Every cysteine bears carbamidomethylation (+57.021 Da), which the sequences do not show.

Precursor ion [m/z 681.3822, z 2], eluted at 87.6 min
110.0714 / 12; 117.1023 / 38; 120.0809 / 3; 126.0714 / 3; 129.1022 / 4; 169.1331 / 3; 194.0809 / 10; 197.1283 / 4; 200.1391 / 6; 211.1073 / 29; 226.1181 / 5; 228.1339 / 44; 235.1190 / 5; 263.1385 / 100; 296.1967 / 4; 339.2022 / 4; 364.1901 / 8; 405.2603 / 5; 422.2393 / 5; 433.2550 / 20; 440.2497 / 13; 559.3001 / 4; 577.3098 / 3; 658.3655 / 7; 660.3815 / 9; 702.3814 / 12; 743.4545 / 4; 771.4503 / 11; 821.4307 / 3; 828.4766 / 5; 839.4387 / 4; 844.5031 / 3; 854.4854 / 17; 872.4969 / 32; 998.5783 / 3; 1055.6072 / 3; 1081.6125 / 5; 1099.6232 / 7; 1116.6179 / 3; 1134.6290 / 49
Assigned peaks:
y2 +PF	263.14
y3 +T	364.19
y6 +PQL	702.38
y7 +H	839.44
y10 +PVV	1134.63
b2 +VQ	228.13
b6	660.38
b9 +PQL	998.58
b10 +T	1099.62
y7-H2O	821.43
y10-H2O	1116.62
y10-NH3(2+)	559.30
b2-NH3	211.11
b10-H2O	1081.61
a2	200.14
internal-PV-CO	169.13
internal-PV	197.13
internal-QP	226.12
internal-HP	235.12
internal-PVV	296.20
internal-PQL	339.20
internal-PVVH	433.26
internal-PQLT	440.25
internal-PVVHPQ	658.37
imm H	110.07
imm F	120.08
Suggested sequence: VQPVVHPQLTPF (high)
Monoisotopic mass: 1360.7503 Da; Share of listed intensity explained: 72%; Backbone bonds with an ion: 5 of 11; Species: Homo sapiens; Order taken from the database: V1-Q2, P3-V5, P7-L9, P11-F12

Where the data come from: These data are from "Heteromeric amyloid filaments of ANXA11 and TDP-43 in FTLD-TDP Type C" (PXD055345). Sample source (organism): Homo sapiens. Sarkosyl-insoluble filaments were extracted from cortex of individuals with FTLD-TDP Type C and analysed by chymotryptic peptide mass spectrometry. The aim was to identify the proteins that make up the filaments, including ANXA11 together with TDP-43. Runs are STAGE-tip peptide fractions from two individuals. Experimental condition: material: prefrontal cortex, sarkosyl-insoluble filament extract; clinical group: FTLD-TDP type C; extract: sarkosyl-insoluble, chymotrypsin digest; fraction: 1. The enzyme used for digestion was chymotrypsin. Instrument: Q Exactive Plus, HCD.